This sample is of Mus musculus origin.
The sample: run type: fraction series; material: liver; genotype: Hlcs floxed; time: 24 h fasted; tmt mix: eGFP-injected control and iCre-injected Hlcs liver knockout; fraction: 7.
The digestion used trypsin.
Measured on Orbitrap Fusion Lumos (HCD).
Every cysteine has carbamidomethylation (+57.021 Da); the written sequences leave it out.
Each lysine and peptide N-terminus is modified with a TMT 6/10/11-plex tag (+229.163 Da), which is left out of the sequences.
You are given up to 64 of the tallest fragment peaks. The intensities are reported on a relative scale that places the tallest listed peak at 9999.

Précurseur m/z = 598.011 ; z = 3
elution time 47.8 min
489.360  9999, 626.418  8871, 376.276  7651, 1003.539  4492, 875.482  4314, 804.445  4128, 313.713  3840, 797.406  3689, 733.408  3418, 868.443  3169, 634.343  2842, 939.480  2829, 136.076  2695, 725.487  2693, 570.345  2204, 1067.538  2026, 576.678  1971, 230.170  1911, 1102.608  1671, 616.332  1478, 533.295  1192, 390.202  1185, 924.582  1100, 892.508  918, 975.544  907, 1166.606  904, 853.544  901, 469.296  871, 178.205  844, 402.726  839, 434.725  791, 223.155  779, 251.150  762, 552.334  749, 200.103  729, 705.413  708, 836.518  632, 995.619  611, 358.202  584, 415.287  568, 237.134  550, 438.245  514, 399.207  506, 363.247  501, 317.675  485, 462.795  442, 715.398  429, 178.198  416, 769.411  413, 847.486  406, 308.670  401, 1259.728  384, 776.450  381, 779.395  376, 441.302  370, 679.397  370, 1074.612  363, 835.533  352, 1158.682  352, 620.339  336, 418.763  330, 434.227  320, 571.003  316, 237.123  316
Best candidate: M[+15.9949]GVTYAAQVHLK (confidence 0.99)
Modified residues: oxidation on M1 | Elemental formula: C75[13C]8H136N18[15N]2O21S | Calculated mass: 1791.0119 Da | Intensity explained: 86% | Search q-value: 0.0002 | From protein: Sarcosine dehydrogenase, mitochondrial (Sardh, Q99LB7) | Location: 894-905 | Protein's organism: Mus musculus
Annotation: 136.076: Imm-Y, 200.103: AQ internal, 223.155: HL-CO internal, 230.170: intact tag, 237.134: VH internal, 251.150: HL internal, 313.713: y3²⁺, 363.247: y4²⁺, 376.276: y1, 418.763: y5-NH3²⁺, 434.227: b2, 462.795: y6²⁺, 469.296: b3-CH4SO, 489.360: y2, 533.295: b3, 570.345: b4-CH4SO, 576.678: p-CH4SO³⁺, 616.332: b4-H2O, 626.418: y3, 634.343: b4, 725.487: y4, 733.408: b5-CH4SO, 769.411: a5, 779.395: b5-H2O, 797.406: b5, 804.445: b6-CH4SO, 836.518: y5-NH3, 853.544: y5, 868.443: b6, 875.482: b7-CH4SO, 924.582: y6, 939.480: b7, 995.619: y7, 1003.539: b8-CH4SO, 1067.538: b8, 1102.608: b9-CH4SO, 1158.682: y8, 1166.606: b9, 1259.728: y9